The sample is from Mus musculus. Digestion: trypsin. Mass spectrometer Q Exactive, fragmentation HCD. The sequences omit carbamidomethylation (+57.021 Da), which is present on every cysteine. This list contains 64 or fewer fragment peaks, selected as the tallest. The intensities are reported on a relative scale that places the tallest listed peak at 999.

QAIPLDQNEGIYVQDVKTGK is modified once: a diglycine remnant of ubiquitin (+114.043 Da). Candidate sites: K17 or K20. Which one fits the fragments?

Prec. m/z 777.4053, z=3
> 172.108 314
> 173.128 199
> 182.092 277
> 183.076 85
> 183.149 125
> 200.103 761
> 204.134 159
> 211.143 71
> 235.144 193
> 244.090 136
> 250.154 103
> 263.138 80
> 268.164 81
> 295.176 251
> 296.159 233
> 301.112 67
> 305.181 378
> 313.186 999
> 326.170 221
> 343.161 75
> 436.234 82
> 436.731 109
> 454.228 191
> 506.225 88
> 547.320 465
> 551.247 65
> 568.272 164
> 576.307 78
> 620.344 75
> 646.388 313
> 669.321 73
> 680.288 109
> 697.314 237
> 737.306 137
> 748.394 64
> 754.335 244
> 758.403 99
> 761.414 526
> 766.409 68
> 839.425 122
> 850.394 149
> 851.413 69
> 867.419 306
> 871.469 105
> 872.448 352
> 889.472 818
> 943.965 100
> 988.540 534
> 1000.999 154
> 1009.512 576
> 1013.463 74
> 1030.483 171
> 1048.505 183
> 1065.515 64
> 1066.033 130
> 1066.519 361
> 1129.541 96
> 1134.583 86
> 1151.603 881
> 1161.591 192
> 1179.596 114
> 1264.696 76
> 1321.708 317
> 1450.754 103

QAIPLDQNEGIYVQDVK(+114.04)TGK, modified at K17. Evidence: y2 at 204.134 and y3 at 305.181. Fits K17. Does not fit K20.

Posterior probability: 99%
What each peak is: 204.134 (y2 +GK), 305.181 (y3 +T), 547.320 (y4 +K(+114.04)), 646.388 (y5 +V), 761.414 (y6 +D), 889.472 (y7 +Q), 988.540 (y8 +V), 1151.603 (y9 +Y), 576.307 (y9++), 1264.696 (y10 +I), 1321.708 (y11 +G), 1450.754 (y12 +E), 200.103 (b2 +QA), 313.186 (b3 +I), 766.409 (b7), 1066.519 (b10 +NEG), 1179.596 (b11 +I), 871.469 (y7-H2O), 872.448 (y7-NH3), 436.234 (y7-H2O++), 436.731 (y7-NH3++), 1134.583 (y9-NH3), 1000.999 (y17-NH3++), 182.092 (b2-H2O), 183.076 (b2-NH3), 295.176 (b3-H2O), 296.159 (b3-NH3), 620.344 (b6-H2O), 748.394 (b7-H2O), 1048.505 (b10-H2O), 1161.591 (b11-H2O), 172.108 (a2), 183.149 (internal-IP-CO), 211.143 (internal-IP), 235.144 (internal-YV-CO), 244.090 (internal-DQ), 263.138 (internal-YV), 301.112 (internal-NEG), 326.170 (internal-PLD), 343.161 (internal-VQD), 454.228 (internal-PLDQ), 506.225 (internal-YVQD), 568.272 (internal-PLDQN), 697.314 (internal-PLDQNE)